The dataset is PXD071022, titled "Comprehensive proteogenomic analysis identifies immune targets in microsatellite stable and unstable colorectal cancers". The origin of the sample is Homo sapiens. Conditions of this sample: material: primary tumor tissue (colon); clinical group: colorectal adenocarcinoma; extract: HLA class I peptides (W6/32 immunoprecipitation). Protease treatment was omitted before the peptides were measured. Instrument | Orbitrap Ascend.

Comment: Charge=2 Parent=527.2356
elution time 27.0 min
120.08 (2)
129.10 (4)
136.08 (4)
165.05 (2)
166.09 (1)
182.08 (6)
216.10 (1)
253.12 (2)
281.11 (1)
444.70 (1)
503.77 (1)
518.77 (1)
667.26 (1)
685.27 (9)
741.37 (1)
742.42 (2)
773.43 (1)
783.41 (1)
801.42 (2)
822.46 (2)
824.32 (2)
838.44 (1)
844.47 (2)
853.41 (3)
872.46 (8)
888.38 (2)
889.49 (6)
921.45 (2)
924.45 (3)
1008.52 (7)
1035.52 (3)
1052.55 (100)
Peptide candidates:
* TKYHGGEDF [0.90]
Chemical formula: C47H64N12O16
Calculated monoisotopic mass: 1052.4563 Da
Matched intensity: 7%
Backbone bonds with an ion: 3 of 8
Protein: Claudin-10 (CLDN10, P78369)
Species: Homo sapiens
Identified fragments: 120.08 = imm(F), 136.08 = imm(Y), 166.09 = y1, 281.11 = y2, 444.70 = b8(2+), 824.32 = y7, 888.38 = b8